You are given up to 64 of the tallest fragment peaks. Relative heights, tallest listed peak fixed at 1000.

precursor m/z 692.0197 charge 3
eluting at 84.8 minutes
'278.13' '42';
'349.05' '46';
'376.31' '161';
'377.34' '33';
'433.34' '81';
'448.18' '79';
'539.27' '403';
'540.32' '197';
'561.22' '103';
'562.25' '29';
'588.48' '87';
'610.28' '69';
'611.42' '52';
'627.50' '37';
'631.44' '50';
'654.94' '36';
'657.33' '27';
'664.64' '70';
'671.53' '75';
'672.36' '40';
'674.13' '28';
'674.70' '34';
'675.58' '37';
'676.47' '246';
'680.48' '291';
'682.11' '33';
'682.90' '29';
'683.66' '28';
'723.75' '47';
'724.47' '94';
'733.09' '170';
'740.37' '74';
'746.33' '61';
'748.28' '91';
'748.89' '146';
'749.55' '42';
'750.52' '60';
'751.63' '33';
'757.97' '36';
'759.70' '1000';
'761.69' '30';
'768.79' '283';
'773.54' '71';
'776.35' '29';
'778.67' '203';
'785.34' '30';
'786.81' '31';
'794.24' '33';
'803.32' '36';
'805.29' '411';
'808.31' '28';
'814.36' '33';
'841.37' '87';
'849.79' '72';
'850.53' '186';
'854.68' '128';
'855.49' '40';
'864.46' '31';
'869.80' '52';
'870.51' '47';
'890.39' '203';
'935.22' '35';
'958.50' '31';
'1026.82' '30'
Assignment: YNAVIDQMLEEGTAYK[+229.1629]
Confidence in the match: very strong, 99%
Formula: C89[13C]4H145N20[15N]O30S
Explained intensity: 47%
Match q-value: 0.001
Protein match: Glutamate--tRNA ligase (gltX, Q8XBN2)
Protein's organism: Escherichia coli
Neutral mass: 2073.037 Da
Order taken from the database: Y1-N2, Q7-T13
Interpreted peaks:
- y1, 376.31
- y2, 539.27
- y3, 610.28
- b2, 278.13
- b3, 349.05
- b4, 448.18
- b5, 561.22
- b6, 676.47
- b13^2+, 733.09
- y11-18^2+, 748.28
- y13-18^2+, 854.68
- b14-18^2+, 759.70
- y12-18^2+ or y12-17^2+, 805.29
- y1 iso1, 377.34
- b5 iso1, 562.25

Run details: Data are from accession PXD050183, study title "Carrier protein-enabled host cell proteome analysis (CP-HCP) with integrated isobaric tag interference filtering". Organism(s): Escherichia coli. Conditions of this sample: strain: DH5-alpha; material: cell lysate digest; medium: LB broth. The proteins underwent trypsin digestion. For these measurements the instrument was Orbitrap Fusion and fragmentation was done by CID. Fragment m/z values are accurate only to about 0.5.